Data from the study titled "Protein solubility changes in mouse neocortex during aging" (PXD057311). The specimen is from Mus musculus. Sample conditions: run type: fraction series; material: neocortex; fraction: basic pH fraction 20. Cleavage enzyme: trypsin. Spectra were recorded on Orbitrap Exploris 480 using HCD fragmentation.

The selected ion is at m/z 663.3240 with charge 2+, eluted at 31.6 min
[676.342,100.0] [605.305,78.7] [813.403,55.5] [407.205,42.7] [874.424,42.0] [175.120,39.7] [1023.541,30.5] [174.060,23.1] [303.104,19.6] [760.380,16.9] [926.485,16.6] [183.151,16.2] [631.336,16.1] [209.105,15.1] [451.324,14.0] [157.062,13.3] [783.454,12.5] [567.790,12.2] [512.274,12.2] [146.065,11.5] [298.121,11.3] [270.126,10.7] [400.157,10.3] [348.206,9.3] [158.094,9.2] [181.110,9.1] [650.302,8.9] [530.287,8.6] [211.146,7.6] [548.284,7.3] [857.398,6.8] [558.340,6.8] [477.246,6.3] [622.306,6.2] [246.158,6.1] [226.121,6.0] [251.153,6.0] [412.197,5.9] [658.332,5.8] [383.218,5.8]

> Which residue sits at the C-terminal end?
Arginine (R)

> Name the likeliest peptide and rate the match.
[Acetyl]-MEPLHAGAAGSSR
ID confidence: near certain

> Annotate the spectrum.
146.065 a1
158.094 y1-NH3
174.060 b1
175.120 y1
181.110 internal-HA-CO
183.151 internal-PL-CO
209.105 internal-HA
211.146 internal-PL
251.153 internal-LH
303.104 b2
348.206 internal-PLH
400.157 b3
407.205 y9++
477.246 y5
512.274 y11++
548.284 y6
567.790 y12-H2O++
605.305 y7
622.306 a5
650.302 b5
658.332 y8-H2O
676.342 y8
813.403 y9
926.485 y10
1023.541 y11

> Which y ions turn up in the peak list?
y1, y5, y6, y7, y8, y9, y10 and y11.